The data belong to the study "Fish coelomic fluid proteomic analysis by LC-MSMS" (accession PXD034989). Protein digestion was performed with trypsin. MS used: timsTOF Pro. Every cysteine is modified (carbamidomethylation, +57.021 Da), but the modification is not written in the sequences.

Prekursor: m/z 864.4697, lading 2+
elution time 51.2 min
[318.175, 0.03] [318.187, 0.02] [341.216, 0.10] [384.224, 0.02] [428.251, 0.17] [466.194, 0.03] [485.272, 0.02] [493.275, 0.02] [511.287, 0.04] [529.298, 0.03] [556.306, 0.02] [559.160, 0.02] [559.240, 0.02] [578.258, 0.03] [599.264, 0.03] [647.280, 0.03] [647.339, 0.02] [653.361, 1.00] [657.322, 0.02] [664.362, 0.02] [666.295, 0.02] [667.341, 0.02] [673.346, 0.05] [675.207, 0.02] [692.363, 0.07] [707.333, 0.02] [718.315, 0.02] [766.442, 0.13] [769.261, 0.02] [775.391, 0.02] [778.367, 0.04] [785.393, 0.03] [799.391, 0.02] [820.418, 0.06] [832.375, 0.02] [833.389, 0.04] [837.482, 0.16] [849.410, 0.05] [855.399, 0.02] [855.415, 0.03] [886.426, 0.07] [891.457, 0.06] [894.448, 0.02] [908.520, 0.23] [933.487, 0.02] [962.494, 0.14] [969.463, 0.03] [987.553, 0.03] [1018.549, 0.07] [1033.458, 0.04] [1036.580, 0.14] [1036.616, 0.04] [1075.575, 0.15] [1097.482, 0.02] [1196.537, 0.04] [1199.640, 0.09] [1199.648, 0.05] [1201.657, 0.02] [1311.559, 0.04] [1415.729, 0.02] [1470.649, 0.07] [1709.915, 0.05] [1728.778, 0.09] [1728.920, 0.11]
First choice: LLSSQYQAAIPQSPPK (0.99)
PTMs: none | Calculated mass: 1726.9254 Da | Intensity explained: 63% | Cleavages seen: 9 of 15 | Protein: Zona pellucida glycoprotein 3b (zp3b, A0A8C1PK79) | Residues: 43-58 | Observed mass: 1726.925 Da | Residues whose order the peaks leave open: L1-Q5, P14-K16
Peak identities: 341.216 = y3, 384.224 = int QAAI, 428.251 = y4, 466.194 = int SSQY, 511.287 = b5-H2O, 529.298 = b5, 556.306 = y5, 653.361 = y6, 664.362 = a6, 692.363 = b6, 766.442 = y7, 820.418 = b7, 837.482 = y8, 891.457 = b8, 908.520 = y9, 962.494 = b9, 1036.580 = y10, 1075.575 = b10, 1199.640 = y11